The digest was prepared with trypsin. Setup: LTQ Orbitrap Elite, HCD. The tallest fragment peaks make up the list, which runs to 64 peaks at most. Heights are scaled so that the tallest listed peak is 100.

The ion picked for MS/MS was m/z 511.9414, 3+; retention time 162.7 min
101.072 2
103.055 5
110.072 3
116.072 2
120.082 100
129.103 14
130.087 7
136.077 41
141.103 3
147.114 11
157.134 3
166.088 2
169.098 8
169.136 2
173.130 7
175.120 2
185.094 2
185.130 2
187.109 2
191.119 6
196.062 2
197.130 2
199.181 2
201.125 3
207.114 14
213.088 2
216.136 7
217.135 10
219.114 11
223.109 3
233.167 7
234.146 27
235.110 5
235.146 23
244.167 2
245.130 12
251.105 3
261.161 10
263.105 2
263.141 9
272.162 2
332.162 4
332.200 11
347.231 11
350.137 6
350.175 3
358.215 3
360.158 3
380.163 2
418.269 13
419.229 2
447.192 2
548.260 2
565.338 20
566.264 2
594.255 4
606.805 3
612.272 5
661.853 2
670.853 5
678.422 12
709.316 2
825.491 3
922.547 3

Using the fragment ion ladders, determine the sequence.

The neutral mass calculated from the precursor m/z 511.9414 and charge 3+ is 1532.802 Da.

y series, reading in from the C-terminus, initial value water plus a proton (19.018):
y1 147.114: +128.096 = K
y2 234.146: +87.032 = S
y3 347.231: +113.085 = L/I
y4 418.269: +71.038 = A
y5 565.338: +147.069 = F
y6 678.422: +113.084 = L/I
y7 825.491: +147.069 = F
y8 922.547: +97.056 = P
Beyond the last y ion, up to the whole peptide (MH+): 611.26 = a gap that this step does not resolve

b series, reading in from the N-terminus, initial value a proton (1.007):
b2 263.141: +262.134 = possibly V + Y (order not shown)
b3 350.175: +87.034 = S
b5 612.272: +262.097 = possibly D + F, or M + M (order not shown)

These steps get as far as <262.134>S<262.097>PFLFALSK, leaving the gaps open. L = Leu or Ile.

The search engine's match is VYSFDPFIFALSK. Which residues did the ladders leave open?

Gap 262.134 -> VY (262.132)
Gap 262.097 -> FD (262.095)
Total: 1532.792 Da calculated, 1532.802 Da from the precursor.

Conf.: 99%
Peak labels:
  147.114 y1 +K
  234.146 y2 +S
  347.231 y3 +L
  418.269 y4 +A
  565.338 y5 +F
  678.422 y6 +I
  825.491 y7 +F
  922.547 y8 +P
  263.141 b2 +VY
  350.175 b3 +S
  612.272 b5 +FD
  129.103 y1-18
  130.087 y1-17
  216.136 y2-18
  201.125 y4-17(2+)
  245.130 b2-18
  332.162 b3-18
  594.255 b5-18
  235.146 a2
  157.134 internal AL-28
  185.094 internal DP-28
  185.130 internal AL
  191.119 internal FA-28
  207.114 internal SF-28
  213.088 internal DP
  219.114 internal FA
  223.109 internal YS-28
  233.167 internal FI-28
  235.110 internal SF
  251.105 internal YS
  261.161 internal FI
  263.105 internal FD
  272.162 internal ALS
  332.200 internal IFA
  350.137 internal SFD
  358.215 internal PFI
  360.158 internal FDP
  419.229 internal FALS
  447.192 internal SFDP
  120.082 Imm-F
  136.077 Imm-Y